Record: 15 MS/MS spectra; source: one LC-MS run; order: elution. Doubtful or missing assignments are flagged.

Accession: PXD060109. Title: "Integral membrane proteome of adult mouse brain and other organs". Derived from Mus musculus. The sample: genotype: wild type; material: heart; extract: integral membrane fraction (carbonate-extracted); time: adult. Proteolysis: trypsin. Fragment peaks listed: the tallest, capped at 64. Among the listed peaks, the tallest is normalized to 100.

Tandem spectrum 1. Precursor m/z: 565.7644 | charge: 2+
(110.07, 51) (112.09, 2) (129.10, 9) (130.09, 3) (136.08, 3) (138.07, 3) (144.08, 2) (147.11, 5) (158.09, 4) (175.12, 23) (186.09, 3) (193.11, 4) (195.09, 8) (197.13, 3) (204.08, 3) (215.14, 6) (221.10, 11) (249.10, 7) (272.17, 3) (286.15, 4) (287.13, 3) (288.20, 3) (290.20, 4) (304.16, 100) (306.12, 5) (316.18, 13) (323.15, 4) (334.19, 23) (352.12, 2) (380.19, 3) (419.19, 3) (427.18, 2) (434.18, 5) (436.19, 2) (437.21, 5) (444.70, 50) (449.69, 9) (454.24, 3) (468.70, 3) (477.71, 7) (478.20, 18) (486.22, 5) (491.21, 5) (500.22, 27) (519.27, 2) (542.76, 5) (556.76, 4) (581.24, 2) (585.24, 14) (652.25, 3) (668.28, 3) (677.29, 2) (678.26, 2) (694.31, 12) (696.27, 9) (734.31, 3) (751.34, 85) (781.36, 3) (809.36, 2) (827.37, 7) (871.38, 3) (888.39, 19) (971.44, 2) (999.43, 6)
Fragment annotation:
110.07,imm. H
112.09,imm. R-NH3
158.09,y1-NH3
175.12,y1
186.09,GQ internal
195.09,HG internal
215.14,a2
286.15,y2-H2O
287.13,y2-NH3
304.16,y2
323.15,HGQ internal
380.19,b3
419.19,y3
437.21,b4
444.70,y7++
486.22,y8-H2O++
556.76,p-H2O++
677.29,y5-NH3
694.31,y5
734.31,y6-NH3
751.34,y6
809.36,b7-H2O
827.37,b7
888.39,y7
971.44,y8-H2O
Peptide: (+27.99)-ITHGQFDER
Estimated confidence: tentative, 60%
Close rivals: IT(+27.99)HGQFDER - speculative, 25%

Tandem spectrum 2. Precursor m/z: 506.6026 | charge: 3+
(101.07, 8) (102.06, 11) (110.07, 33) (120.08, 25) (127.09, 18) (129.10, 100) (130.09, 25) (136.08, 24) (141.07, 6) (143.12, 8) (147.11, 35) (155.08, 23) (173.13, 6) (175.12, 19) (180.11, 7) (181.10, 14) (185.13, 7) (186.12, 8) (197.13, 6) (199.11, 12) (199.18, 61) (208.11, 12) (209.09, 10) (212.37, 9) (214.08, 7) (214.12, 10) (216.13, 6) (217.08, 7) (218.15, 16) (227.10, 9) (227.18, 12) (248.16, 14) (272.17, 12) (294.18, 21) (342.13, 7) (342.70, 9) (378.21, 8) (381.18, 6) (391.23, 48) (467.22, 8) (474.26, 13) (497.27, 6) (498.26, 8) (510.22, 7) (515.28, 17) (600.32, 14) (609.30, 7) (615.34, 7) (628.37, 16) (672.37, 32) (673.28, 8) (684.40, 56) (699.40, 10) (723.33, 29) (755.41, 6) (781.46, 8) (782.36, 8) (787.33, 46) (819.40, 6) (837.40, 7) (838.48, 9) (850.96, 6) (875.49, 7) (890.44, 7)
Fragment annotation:
102.06,imm. E
129.10,y1-H2O
130.09,y1-NH3
147.11,y1
199.11,b2-NH3
216.13,b2
218.15,y2
497.27,b5-H2O
498.26,b5-NH3
515.28,b5
615.34,y7
628.37,b6
672.37,y8
699.40,b7
819.40,y9
890.44,y10
Peptide: KSEIGIAM(+15.99)GSGT(-18.01)AVAK
Estimated confidence: tentative, 50%
Close rivals: KSEIGIAM(+15.99)GS(-18.01)GTAVAK - tentative, 40%

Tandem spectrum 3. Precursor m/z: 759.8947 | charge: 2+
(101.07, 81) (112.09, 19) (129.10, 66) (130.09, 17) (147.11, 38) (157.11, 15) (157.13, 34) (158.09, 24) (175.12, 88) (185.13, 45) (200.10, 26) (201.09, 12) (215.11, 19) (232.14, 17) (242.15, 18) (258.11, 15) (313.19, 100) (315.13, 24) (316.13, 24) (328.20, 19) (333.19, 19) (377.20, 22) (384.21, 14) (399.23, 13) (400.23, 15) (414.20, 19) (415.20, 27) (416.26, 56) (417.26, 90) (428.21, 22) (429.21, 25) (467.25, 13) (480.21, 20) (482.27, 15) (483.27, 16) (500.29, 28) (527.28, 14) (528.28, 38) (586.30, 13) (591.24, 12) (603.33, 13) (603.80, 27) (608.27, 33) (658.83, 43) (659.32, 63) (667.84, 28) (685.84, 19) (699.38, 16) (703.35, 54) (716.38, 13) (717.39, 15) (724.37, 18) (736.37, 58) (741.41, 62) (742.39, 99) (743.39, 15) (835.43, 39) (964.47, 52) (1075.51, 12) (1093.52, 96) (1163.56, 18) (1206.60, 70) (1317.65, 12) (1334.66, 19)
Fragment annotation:
101.07,imm. Q
129.10,y1-H2O
130.09,y1-NH3
147.11,y1
157.13,a2
185.13,b2
200.10,AQ internal
242.15,QL internal
313.19,b3
480.21,y4
591.24,y5-NH3
603.80,y10++
608.27,y5
658.83,y11-H2O++
659.32,y11-NH3++
667.84,y11++
703.35,y12++
736.37,y6
835.43,y7
964.47,y8
1075.51,y9-H2O
1093.52,y9
1206.60,y10
1334.66,y11
Peptide: IAQLEEVKQSS(+27.99)MK
Estimated confidence: tentative, 45%
Close rivals: IAQLEEVKQS(+27.99)SMK - tentative, 45%

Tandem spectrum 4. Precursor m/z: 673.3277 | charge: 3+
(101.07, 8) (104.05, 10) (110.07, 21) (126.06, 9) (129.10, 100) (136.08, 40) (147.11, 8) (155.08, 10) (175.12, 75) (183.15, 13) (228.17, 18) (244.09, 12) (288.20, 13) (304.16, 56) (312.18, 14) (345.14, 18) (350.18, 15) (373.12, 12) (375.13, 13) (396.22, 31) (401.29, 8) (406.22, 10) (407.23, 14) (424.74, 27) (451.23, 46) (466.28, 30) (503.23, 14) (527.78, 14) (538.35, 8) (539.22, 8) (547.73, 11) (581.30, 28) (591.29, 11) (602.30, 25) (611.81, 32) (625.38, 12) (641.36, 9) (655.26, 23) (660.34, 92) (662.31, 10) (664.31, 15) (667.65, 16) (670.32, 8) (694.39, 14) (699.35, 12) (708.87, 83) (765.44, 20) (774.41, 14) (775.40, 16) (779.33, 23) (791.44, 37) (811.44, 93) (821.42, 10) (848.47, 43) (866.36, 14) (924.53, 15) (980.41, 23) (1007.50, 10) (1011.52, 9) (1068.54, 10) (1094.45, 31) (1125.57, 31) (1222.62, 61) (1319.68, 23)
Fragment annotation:
101.07,a2
110.07,imm. H
136.08,imm. Y
175.12,y1
288.20,y2
401.29,y3
406.22,y7++
538.35,y4
539.22,b10-NH3++
547.73,b10++
611.81,y11-NH3++
625.38,y5
667.65,p-NH3+++
779.33,b7
811.44,y7
866.36,b8
924.53,y8
980.41,b9
1094.45,b10
1222.62,y11-NH3
Peptide: AGSRYEDSNNLGT(+27.99)SHLLR
Estimated confidence: fair, 80%
Close rivals: AGSRYEDSNNLGTS(+27.99)HLLR - speculative, 5%

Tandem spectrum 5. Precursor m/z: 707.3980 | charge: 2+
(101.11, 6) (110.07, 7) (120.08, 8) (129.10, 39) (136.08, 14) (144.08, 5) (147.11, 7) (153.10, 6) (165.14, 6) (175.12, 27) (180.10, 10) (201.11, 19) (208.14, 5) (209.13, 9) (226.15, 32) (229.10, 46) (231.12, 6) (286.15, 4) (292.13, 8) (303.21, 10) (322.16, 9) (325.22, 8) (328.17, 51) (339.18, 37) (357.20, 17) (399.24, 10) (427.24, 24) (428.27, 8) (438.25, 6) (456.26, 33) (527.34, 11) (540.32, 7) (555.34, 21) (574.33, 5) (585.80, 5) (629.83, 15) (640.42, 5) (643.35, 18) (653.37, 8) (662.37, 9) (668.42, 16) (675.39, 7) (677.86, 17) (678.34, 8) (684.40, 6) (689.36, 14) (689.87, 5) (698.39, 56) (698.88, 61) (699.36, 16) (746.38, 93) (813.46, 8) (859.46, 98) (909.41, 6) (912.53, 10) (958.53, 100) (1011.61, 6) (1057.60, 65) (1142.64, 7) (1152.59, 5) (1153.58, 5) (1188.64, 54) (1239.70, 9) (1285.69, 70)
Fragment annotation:
101.11,a1
175.12,y1
201.11,PM-CO internal
208.14,b2-H2O
209.13,b2-NH3
226.15,b2
229.10,PM internal
231.12,MV internal
286.15,y2-NH3
328.17,PMV internal
339.18,b3-H2O
357.20,b3
427.24,PMVV internal
428.27,a4
438.25,b4-H2O
456.26,b4
527.34,a5
540.32,PMVVL internal
555.34,b5
574.33,y5
640.42,a6
643.35,y12++
668.42,b6
689.36,y6
698.39,p-H2O++
698.88,p-NH3++
746.38,y7
859.46,y8
958.53,y9
1057.60,y10
1188.64,y11
1285.69,y12
Peptide: KPMVVLGS(+27.99)SALQR
Estimated confidence: fair, 80%
Close rivals: KPMVVLGSS(+27.99)ALQR - speculative, 5%

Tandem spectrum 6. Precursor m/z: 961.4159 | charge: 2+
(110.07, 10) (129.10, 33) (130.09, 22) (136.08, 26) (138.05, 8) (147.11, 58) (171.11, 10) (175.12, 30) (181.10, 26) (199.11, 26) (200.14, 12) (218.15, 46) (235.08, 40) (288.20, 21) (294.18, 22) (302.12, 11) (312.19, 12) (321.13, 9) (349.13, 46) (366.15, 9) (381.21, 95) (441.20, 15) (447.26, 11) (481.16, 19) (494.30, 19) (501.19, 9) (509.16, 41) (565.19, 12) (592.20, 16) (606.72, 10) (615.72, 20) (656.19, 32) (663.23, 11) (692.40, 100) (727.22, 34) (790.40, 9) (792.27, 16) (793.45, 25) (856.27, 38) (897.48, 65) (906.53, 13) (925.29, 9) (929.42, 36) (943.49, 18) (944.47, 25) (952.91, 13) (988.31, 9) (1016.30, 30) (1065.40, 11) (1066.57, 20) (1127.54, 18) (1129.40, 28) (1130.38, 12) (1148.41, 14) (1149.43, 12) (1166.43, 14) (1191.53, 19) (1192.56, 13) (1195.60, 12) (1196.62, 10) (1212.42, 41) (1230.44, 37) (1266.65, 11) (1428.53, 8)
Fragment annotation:
110.07,imm. H
129.10,y1-H2O
130.09,y1-NH3
136.08,imm. Y
147.11,y1
171.11,TP-CO internal
181.10,TP-H2O internal
199.11,TP internal
200.14,y2-H2O
218.15,y2
235.08,b2
294.18,LTP-H2O internal
312.19,LTP internal
321.13,a3
349.13,b3
381.21,y3
481.16,a4
494.30,y4
509.16,b4
565.19,b9++
606.72,b10-H2O++
615.72,b10++
656.19,b5
663.23,b6-CH4SO
692.40,y6
727.22,b6
792.27,b7-CH4SO
793.45,y7
856.27,b7
906.53,y8
929.42,p-CH4SO++
952.91,p-NH3++
1016.30,b8
1066.57,y9
1129.40,b9
1166.43,b10-CH4SO
1195.60,y10
1212.42,b10-H2O
1230.44,b10
1266.65,y11
1428.53,b12
Peptide: HN(-17.03)NC(+57.02)M(+15.99)AEC(+57.02)LTPTIYAK
Estimated confidence: fair, 70%
Close rivals: none

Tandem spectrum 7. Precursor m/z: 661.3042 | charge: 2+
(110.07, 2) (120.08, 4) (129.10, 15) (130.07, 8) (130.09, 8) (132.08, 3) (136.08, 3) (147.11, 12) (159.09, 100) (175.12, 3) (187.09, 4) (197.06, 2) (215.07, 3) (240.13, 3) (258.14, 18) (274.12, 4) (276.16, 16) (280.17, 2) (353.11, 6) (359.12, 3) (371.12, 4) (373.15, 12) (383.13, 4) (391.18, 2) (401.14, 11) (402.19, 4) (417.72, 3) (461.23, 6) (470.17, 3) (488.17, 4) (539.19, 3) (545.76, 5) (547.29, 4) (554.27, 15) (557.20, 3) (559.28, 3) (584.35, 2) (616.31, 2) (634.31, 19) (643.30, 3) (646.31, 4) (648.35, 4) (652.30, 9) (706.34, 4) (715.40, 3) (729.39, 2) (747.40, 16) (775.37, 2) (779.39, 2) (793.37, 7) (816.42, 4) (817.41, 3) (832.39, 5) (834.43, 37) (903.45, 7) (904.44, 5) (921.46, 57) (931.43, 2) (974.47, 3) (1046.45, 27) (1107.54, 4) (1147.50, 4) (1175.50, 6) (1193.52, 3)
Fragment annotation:
129.10,y1-H2O
130.09,y1-NH3
147.11,y1
159.09,imm. W
197.06,b2-H2O
215.07,b2
258.14,y2-H2O
274.12,WS internal
276.16,y2
373.15,a3
383.13,b3-H2O
391.18,y3
401.14,b3
417.72,y7++
461.23,y8++
470.17,b4-H2O
488.17,b4
545.76,y9-NH3++
554.27,y9++
557.20,b5-H2O
616.31,y5-H2O
634.31,y5
652.30,p-H2O++
729.39,y6-H2O
747.40,y6
816.42,y7-H2O
817.41,y7-NH3
834.43,y7
903.45,y8-H2O
904.44,y8-NH3
921.46,y8
931.43,b8
1046.45,b9
1107.54,y9
1147.50,a10
1175.50,b10
Peptide: (+27.99)-ADWSSLSRDEK
Estimated confidence: good, 85%
Close rivals: none

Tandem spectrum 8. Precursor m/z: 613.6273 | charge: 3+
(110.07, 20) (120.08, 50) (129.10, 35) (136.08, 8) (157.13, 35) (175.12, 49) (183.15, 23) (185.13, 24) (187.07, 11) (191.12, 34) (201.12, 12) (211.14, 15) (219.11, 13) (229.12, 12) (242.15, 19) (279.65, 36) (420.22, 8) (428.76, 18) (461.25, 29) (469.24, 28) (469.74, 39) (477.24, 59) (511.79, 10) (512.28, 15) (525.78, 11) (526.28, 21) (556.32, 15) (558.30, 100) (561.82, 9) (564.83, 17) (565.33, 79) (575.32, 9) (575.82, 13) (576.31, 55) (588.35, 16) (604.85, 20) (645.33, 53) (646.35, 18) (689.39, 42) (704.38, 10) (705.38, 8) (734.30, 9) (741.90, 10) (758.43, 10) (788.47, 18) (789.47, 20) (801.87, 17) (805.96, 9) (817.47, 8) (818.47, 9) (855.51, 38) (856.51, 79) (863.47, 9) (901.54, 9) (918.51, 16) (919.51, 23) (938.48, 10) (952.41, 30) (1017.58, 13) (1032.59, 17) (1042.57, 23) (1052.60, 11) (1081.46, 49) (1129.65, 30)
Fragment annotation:
120.08,imm. F
175.12,y1
191.12,a2
219.11,b2
279.65,y5++
461.25,y4
558.30,y5
645.33,y6
801.87,y14-H2O++
952.41,b8
1081.46,b9
Peptide: AFT(+27.99)GREFDELSPSAQR
Estimated confidence: speculative, 30%
Close rivals: none

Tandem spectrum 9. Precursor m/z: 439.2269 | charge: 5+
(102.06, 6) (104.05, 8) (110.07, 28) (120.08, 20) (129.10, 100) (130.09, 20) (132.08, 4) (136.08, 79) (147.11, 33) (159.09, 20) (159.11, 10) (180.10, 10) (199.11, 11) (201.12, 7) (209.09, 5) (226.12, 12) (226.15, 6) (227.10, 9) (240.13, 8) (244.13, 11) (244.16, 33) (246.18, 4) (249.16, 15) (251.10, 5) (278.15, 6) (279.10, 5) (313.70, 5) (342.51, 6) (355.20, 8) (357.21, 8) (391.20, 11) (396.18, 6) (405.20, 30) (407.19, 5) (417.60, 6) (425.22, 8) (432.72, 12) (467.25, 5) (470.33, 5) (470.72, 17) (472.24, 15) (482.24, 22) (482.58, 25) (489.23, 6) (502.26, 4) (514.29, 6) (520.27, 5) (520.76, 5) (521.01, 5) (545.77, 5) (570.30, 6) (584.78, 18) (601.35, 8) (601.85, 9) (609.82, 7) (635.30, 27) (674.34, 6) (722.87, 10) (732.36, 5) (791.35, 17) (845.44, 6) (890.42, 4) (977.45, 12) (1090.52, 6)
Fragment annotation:
102.06,imm. E
104.05,imm. M
110.07,imm. H
120.08,imm. F
129.10,y1-H2O
130.09,y1-NH3
136.08,imm. Y
147.11,y1
249.16,a2
278.15,y2
355.20,PEK internal
407.19,YDK internal
425.22,y3
472.24,DKID internal
482.24,y12+++
482.58,y12+++ M+1
489.23,y8++
502.26,b4-H2O
520.27,b4
545.77,y9++
609.82,y10++
674.34,y11++
722.87,y12++
791.35,y6
845.44,b7
890.42,y7
977.45,y8
1090.52,y9
Peptide: LYDKIDPEKLSVNS(+27.99)HFMK
Estimated confidence: good, 85%
Close rivals: none

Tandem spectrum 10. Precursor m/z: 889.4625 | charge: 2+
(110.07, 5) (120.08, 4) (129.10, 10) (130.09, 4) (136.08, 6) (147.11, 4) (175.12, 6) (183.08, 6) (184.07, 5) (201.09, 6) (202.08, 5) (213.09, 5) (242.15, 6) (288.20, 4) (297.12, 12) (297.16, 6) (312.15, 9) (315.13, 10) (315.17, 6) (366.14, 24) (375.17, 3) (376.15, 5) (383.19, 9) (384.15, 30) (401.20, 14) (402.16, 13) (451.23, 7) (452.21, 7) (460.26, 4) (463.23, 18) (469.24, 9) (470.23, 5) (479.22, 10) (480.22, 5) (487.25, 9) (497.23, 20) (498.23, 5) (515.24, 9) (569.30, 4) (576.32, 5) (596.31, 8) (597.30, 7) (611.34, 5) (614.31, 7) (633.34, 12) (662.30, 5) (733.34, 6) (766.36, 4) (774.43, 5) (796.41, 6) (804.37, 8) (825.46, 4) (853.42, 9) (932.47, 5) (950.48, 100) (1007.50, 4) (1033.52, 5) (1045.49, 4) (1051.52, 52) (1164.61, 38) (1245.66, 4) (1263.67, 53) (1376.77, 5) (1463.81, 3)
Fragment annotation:
129.10,y1-H2O
130.09,y1-NH3
136.08,imm. Y
147.11,y1
183.08,b2-H2O
184.07,NS-H2O internal
201.09,b2
202.08,NS internal
297.12,b3-H2O
297.16,NSI-H2O internal
315.13,b3
315.17,NSI internal
375.17,PGYG internal
384.15,b4-H2O
402.16,b4
463.23,y4
487.25,a5
497.23,b5-H2O
515.24,b5
576.32,y5
596.31,b6-H2O
614.31,b6
633.34,y6
796.41,y7
853.42,y8
950.48,y9
1033.52,y10-H2O
1051.52,y10
1164.61,y11
1245.66,y12-H2O
1263.67,y12
1376.77,y13
1463.81,y14
Peptide: EANSIVITPGYGLC(+71.04)AAK
Estimated confidence: fair, 70%
Close rivals: none

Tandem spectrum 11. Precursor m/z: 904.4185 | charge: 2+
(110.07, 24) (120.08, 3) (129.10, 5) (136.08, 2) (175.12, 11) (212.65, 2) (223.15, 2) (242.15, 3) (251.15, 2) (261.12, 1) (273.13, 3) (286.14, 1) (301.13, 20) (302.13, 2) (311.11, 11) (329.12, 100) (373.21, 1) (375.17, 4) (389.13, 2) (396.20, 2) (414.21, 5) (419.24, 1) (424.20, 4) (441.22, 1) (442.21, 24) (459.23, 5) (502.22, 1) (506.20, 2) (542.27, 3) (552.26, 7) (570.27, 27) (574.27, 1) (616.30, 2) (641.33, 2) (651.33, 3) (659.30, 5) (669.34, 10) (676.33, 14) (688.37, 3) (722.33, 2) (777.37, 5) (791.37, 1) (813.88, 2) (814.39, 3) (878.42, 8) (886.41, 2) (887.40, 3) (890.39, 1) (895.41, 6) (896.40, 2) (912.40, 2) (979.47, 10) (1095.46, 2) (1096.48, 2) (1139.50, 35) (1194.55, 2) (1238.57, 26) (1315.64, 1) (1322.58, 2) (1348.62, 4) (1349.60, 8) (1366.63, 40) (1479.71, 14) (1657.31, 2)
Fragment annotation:
110.07,imm. H
136.08,imm. Y
175.12,y1
223.15,HI-CO internal
242.15,IQ internal
251.15,HI internal
301.13,a2
311.11,b2-H2O
329.12,b2
389.13,PC(+57.02)M internal
414.21,a3
419.24,y3
424.20,b3-H2O
442.21,b3
502.22,PC(+57.02)ML internal
542.27,a4
552.26,b4-H2O
570.27,b4
651.33,b5-H2O
659.30,y5-NH3
669.34,b5
676.33,y5
777.37,y6
878.42,y7
895.41,p-H2O++
912.40,b7-H2O
979.47,y8
1139.50,y9
1238.57,y10
1348.62,y11-H2O
1349.60,y11-NH3
1366.63,y11
1479.71,y12
Peptide: (+27.99)-YHIQVC(+57.02)TTTPC(+57.02)MLR
Estimated confidence: good, 90%
Close rivals: none

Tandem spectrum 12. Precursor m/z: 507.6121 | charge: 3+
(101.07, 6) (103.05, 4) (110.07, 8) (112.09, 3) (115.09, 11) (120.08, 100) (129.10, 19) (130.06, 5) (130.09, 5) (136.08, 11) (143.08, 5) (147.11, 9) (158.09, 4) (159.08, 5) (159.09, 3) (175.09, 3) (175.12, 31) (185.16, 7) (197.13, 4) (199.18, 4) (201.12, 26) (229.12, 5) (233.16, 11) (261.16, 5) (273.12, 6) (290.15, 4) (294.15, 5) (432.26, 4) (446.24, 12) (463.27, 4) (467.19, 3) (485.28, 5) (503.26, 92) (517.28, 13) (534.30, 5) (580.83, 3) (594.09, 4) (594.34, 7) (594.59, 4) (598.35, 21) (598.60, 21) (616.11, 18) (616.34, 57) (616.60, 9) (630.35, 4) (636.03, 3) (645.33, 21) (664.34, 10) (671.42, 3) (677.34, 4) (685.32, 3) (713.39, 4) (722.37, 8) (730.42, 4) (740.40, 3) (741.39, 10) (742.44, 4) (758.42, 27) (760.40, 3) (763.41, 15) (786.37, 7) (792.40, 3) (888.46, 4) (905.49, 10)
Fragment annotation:
101.07,imm. Q
112.09,imm. R-NH3
120.08,imm. F
136.08,imm. Y
158.09,y1-NH3
175.12,y1
233.16,IF-CO internal
261.16,IF internal
273.12,y2-NH3
290.15,y2
446.24,y4
503.26,y5
517.28,b4
616.34,y6
645.33,b5
730.42,a6
740.40,b6-H2O
741.39,b6-NH3
758.42,b6
763.41,y7
888.46,b7-NH3
905.49,b7
Peptide: D(-18.01)KYKQIFLGGVDR
Estimated confidence: speculative, 30%
Close rivals: none

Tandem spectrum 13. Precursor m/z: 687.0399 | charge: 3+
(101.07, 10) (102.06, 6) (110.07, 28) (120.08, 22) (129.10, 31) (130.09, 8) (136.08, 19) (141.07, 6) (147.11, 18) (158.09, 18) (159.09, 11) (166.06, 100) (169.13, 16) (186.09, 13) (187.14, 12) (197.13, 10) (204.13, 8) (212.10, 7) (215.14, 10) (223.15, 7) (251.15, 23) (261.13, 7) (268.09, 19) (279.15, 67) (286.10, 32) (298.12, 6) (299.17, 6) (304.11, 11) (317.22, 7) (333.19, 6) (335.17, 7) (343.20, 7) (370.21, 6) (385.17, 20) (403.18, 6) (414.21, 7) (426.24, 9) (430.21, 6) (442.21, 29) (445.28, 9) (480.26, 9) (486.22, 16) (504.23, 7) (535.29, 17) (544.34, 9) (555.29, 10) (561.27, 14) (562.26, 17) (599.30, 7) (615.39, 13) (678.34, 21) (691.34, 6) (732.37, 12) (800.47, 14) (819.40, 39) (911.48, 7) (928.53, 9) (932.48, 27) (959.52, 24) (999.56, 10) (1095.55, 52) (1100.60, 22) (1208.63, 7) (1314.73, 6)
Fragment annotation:
101.07,imm. Q
129.10,y1-H2O
130.09,y1-NH3
147.11,y1
286.10,b3-H2O
299.17,AVQ internal
304.11,b3
317.22,y3
343.20,TLQ internal
370.21,AAVQ internal
385.17,b4-H2O
403.18,b4
445.28,y4
486.22,b5-H2O
504.23,b5
544.34,y5
599.30,b6-H2O
615.39,y6
800.47,y8
911.48,y9-NH3
928.53,y9
959.52,b9
999.56,y10
1100.60,y11
1314.73,y13
Peptide: TS(+27.99)SVTLQTITAQNAAVQAVK
Estimated confidence: speculative, 30%
Close rivals: TSS(+27.99)VTLQTITAQNAAVQAVK - speculative, 30%; (+27.99)-TSSVTLQTITAQNAAVQAVK - speculative, 20%; T(+27.99)SSVTLQTITAQNAAVQAVK - speculative, 10%

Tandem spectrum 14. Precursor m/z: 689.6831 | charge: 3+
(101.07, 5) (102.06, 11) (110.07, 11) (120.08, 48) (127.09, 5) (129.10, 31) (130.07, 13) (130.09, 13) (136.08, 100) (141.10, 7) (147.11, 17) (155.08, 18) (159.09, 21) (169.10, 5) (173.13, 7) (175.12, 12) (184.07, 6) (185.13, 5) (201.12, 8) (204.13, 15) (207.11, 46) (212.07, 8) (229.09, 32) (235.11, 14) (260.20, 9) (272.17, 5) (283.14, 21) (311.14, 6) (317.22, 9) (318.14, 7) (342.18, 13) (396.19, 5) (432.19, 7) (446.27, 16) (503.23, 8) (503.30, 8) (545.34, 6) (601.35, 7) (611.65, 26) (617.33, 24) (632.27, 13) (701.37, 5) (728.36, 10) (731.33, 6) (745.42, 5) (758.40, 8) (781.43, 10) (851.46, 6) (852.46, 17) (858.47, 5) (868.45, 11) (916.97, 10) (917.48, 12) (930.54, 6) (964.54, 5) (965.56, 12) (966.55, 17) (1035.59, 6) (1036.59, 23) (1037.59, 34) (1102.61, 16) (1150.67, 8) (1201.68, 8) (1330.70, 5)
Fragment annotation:
102.06,imm. E
129.10,y1-H2O
130.09,y1-NH3
136.08,imm. Y
147.11,y1
159.09,imm. W
207.11,a2
235.11,b2
260.20,y2
318.14,PGY internal
432.19,PGYN internal
446.27,y3
503.23,PGYNA internal
601.35,y9++
611.65,y15+++
632.27,PGYNAE internal
758.40,y12++
868.45,y14++
916.97,y15++
917.48,y15++ M+1
1102.61,y8
1201.68,y9
1330.70,y10
Peptide: YAPGYNAEVGDK(+57.02)WIWLK
Estimated confidence: fair, 70%
Close rivals: YAPGYNAEVGD(+57.02)KWIWLK - speculative, 5%

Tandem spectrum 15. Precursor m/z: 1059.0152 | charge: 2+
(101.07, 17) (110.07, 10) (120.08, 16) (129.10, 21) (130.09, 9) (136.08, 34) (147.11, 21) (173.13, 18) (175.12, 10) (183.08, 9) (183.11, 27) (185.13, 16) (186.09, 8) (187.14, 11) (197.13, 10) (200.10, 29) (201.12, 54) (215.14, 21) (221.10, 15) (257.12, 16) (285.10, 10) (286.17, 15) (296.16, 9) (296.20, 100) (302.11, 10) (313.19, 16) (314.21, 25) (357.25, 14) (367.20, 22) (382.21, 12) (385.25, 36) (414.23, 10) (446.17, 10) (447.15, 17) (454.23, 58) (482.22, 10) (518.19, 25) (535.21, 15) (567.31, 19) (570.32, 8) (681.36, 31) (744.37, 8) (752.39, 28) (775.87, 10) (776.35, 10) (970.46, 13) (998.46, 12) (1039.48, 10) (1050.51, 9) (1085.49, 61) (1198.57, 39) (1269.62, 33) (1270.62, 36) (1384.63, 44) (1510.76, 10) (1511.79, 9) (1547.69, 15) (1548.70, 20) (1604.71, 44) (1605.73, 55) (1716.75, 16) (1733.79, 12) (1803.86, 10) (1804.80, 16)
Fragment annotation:
101.07,imm. Q
129.10,y1-H2O
130.09,y1-NH3
136.08,imm. Y
147.11,y1
173.13,a2
183.11,b2-H2O
185.13,IA internal
186.09,QG internal
187.14,TI-CO internal
197.13,TI-H2O internal
200.10,AQ internal
201.12,b2
215.14,TI internal
257.12,AQG internal
286.17,TIA internal
296.20,b3-H2O
313.19,IAQ internal
314.21,b3
357.25,a4
367.20,y3
385.25,b4
414.23,TIAQ internal
454.23,y4
567.31,y5
570.32,b6
681.36,y6
752.39,y7
970.46,y9
1050.51,p-NH3++
1085.49,y10
1198.57,y11
1269.62,y12
1270.62,y12 M+1
1384.63,y13
1547.69,y14
1548.70,y14 M+1
1604.71,y15
1605.73,y15 M+1
1733.79,b17-NH3
Peptide: VTIAQGYDALS(+27.99)SMANISGYK
Estimated confidence: tentative, 60%
Close rivals: VTIAQGYDALSS(+27.99)MANISGYK - speculative, 25%